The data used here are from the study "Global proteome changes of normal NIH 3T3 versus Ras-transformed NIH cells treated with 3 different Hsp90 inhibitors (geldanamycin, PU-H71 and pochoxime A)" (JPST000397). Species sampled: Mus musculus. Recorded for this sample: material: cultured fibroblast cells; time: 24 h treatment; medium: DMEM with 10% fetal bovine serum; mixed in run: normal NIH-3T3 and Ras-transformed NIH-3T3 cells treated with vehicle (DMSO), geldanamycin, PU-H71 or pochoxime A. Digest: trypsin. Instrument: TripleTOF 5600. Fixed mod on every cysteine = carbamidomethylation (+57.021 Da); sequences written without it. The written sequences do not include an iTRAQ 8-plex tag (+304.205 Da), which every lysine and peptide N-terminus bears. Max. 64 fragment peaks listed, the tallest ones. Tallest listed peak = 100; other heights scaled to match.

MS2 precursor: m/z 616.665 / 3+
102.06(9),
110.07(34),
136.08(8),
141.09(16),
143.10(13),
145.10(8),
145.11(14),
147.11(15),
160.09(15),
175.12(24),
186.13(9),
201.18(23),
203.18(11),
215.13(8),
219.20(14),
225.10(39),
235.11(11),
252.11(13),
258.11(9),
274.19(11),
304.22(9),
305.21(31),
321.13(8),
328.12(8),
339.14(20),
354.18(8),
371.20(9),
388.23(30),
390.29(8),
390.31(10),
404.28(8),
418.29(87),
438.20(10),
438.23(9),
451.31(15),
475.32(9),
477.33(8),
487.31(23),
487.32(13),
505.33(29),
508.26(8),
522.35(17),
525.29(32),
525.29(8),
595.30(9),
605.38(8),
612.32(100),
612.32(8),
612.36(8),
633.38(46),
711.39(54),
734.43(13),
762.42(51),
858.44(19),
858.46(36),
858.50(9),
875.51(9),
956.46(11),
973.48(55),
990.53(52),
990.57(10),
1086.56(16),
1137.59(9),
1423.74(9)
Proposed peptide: LSQELDFVSHNVR
Conf.: high
Chemical formula: C74[13C]7H130N23[15N]O25
Theoretical neutral mass: 1846.9844 Da
Intensity explained: 57%
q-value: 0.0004
Protein match: Nucleobindin-1 (Nucb1, Q02819)
Position in protein: 84-96
Species: Mus musculus
Residues whose order the peaks leave open: none
Fragment ions:
175.12 → y(1)
274.19 → y(2)
388.23 → y(3)
525.29 → y(4)
612.32 → y(5)
711.39 → y(6)
858.46 → y(7)
973.48 → y(8)
1086.56 → y(9)
418.29 → b(1)
505.33 → b(2)
633.38 → b(3)
762.42 → b(4)
875.51 → b(5)
990.53 → b(6)
1137.59 → b(7)
371.20 → y(3)-NH3
508.26 → y(4)-NH3
595.30 → y(5)-NH3
956.46 → y(8)-NH3
487.32 → b(2)-H2O
858.50 → b(5)-NH3
390.31 → a(1)
477.33 → a(2)
605.38 → a(3)
734.43 → a(4)
252.11 → int. HN
258.11 → int. QE
110.07 → Imm-H
305.21 → tag ion